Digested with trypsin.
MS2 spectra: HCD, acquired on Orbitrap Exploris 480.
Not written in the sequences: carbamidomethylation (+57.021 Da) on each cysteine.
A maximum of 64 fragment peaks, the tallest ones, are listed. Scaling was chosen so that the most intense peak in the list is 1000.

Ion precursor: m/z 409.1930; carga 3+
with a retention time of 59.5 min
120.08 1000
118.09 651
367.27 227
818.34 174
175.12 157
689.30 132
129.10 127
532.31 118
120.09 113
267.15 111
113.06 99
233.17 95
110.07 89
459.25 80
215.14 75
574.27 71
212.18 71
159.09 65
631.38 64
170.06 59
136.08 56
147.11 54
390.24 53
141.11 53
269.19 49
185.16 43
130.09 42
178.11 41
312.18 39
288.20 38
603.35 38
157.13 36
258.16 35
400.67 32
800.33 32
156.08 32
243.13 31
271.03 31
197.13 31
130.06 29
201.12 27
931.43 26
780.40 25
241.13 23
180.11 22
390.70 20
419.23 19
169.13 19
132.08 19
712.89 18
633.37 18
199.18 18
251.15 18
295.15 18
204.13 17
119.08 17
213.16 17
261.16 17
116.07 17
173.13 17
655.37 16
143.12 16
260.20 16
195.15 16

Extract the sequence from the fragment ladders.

With a charge of 3+, the precursor at m/z 409.1930 amounts to 1224.557 Da as a neutral molecule.

For the y series, read from the C-terminus and start from water plus a proton (19.018):
y1 175.12: +156.10 = R
y2 312.18: +137.06 = H
y3 459.25: +147.07 = F
y4 574.27: +115.02 = D
y5 689.30: +115.03 = D
y6 818.34: +129.04 = E
y7 931.43: +113.09 = L/I
Mass difference, last y ion to MH+: 294.13 = a mass that would fit F + F

The steps fix {294.13}LEDDFHR, where a mass stands for residues that they leave open. L stands for leucine or isoleucine, which have the same mass.

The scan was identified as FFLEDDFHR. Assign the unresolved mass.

The gap of 294.13 is FF, calculated 294.137.
The peptide's calculated mass is 1224.556 Da.

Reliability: almost certain, 99%
Fragment annotation:
110.07	imm(H)
120.08	imm(F)
175.12	y1+
215.14	int LE-CO
233.17	int FL-CO
243.13	int LE
261.16	int FL
267.15	a2+
295.15	b2+
312.18	y2+
400.67	y6-H2O++
459.25	y3+
574.27	y4+
689.30	y5+
800.33	y6-H2O+
818.34	y6+
931.43	y7+